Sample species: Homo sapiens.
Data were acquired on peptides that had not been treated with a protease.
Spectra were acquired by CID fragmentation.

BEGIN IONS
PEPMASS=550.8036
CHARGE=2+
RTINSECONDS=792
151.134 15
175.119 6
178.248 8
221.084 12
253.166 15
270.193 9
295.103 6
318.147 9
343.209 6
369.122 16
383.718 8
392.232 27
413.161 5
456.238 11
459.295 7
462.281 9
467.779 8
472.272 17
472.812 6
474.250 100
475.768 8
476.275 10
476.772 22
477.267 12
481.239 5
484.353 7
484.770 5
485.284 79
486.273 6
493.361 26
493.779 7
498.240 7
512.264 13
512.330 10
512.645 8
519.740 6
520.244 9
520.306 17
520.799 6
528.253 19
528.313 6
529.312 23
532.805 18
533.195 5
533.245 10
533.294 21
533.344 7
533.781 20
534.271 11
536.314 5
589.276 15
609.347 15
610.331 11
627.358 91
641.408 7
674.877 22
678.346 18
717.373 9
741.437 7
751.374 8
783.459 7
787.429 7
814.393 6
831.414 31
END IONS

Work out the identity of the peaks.
318.15  y3 +PAM
474.25  y4 +R
589.28  y5 +D
717.37  y6 +K
831.41  y7 +N
270.19  b2 +IR
512.33  b4 +NK
627.36  b5 +D
783.46  b6 +R
392.23  b6++
476.28  b8++ +PA
456.24  y4-H2O
814.39  y7-NH3
253.17  b2-NH3
609.35  b5-H2O
610.33  b5-NH3
383.72  b6-NH3++

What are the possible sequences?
{"IRNKDRPAM": "firm"}